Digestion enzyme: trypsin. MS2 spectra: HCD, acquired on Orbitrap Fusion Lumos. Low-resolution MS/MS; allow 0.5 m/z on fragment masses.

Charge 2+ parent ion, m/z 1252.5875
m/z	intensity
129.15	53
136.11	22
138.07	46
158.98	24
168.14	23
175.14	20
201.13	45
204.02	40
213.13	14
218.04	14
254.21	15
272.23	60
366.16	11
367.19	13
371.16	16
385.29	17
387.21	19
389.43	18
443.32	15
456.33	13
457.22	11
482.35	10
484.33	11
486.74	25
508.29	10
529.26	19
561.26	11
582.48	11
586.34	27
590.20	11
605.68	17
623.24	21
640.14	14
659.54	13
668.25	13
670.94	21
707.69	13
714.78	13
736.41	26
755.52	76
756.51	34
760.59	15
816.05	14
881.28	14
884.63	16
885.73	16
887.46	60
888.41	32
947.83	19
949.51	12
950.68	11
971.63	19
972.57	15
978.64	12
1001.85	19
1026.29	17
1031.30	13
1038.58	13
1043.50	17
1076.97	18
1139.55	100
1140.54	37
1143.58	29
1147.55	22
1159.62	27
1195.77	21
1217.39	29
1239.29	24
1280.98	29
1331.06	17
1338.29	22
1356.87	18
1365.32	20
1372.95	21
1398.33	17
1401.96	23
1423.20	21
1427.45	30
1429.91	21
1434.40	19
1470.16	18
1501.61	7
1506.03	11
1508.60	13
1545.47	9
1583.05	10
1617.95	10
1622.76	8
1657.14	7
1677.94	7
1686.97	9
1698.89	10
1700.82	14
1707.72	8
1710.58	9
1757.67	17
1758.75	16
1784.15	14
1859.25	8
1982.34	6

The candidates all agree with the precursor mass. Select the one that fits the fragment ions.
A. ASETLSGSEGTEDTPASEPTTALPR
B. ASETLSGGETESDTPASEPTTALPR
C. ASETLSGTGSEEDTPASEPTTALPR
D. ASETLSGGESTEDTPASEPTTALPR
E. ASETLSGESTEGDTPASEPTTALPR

C fits best. Matched b and y ion counts: 14 for A, 14 for B, 16 for C, 14 for D and 14 for E.

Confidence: almost certain, 99%
Peak identities: b2+ (158.98) | y1+ (175.14) | y2-H2O+ (254.21) | y2+ (272.23) | y3-H2O+ (367.19) | b4-H2O+ (371.16) | y3+ (385.29) | y4+ (456.33) | b5-H2O+ (484.33) | a6+ (561.26) | y7+ (755.52) | y7+ M+1 (756.51) | y8+ (884.63) | y9+ (971.63) | y11+ (1139.55) | y11+ M+1 (1140.54) | y24++ (1217.39) | y16+ (1700.82) | y17+ (1757.67) | y17+ M+1 (1758.75)